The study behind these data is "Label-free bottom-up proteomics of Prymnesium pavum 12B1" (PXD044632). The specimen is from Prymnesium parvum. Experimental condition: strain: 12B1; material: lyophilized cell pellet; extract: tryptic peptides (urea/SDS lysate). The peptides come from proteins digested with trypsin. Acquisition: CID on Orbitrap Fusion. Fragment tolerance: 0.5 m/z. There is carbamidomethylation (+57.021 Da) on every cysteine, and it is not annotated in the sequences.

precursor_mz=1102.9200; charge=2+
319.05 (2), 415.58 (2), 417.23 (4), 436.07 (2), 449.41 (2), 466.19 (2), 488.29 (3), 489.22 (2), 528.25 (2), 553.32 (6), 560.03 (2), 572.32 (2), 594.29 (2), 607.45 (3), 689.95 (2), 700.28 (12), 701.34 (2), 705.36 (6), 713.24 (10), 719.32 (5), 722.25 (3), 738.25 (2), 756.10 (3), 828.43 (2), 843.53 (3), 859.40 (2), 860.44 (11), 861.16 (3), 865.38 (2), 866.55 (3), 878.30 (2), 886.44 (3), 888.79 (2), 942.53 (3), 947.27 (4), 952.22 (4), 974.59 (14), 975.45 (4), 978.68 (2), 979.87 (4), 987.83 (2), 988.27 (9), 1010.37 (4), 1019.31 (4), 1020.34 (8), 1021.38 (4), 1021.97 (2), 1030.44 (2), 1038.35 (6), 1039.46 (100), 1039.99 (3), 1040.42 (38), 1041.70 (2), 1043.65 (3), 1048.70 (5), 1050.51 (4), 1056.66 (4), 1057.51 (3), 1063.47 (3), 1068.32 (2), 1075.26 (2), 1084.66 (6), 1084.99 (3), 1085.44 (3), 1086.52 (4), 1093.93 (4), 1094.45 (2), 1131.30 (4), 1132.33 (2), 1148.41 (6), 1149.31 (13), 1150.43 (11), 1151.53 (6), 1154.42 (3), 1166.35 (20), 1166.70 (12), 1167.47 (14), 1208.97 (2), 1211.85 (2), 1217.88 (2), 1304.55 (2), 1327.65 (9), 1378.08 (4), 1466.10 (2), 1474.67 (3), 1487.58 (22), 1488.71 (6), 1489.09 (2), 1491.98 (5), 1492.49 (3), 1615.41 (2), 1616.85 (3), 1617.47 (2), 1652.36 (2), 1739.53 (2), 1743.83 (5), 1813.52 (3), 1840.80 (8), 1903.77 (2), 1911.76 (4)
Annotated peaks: [(1039.46, "y10"), (1487.58, "y13"), (1166.35, "b9"), (1149.31, "b9-NH3"), (700.28, "b6-H2O"), (860.44, "b7-H2O"), (1150.43, "b9-NH3 isotope"), (713.24, "y6"), (988.27, "y17++"), (1327.65, "y12"), (1840.80, "b16"), (1020.34, "b8-H2O"), (1488.71, "y13 isotope"), (1038.35, "b8"), (1148.41, "b9-H2O"), (553.32, "y5"), (1743.83, "y15"), (1911.76, "b17"), (1010.37, "a8"), (861.16, "b7-NH3"), (1492.49, "b13"), (942.53, "y9"), (1474.67, "b13-H2O"), (1903.77, "y16"), (828.43, "y7"), (572.32, "b5-H2O"), (466.19, "y4"), (878.30, "b7"), (1739.53, "b15")]
Assignment: ETACQQCCQPGGDCSTAFK [0.99]
Calculated mass: 2203.8391 Da
Matched intensity: 52%
Bonds covered: 14 of 18
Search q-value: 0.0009
From protein: Uncharacterized protein (AB1Y20_020876, A0AB34JWJ4)
Protein positions: 20-38
Peptide ends: one end was not made by the enzyme
Residues the ladder does not order: E1-T2, F18-K19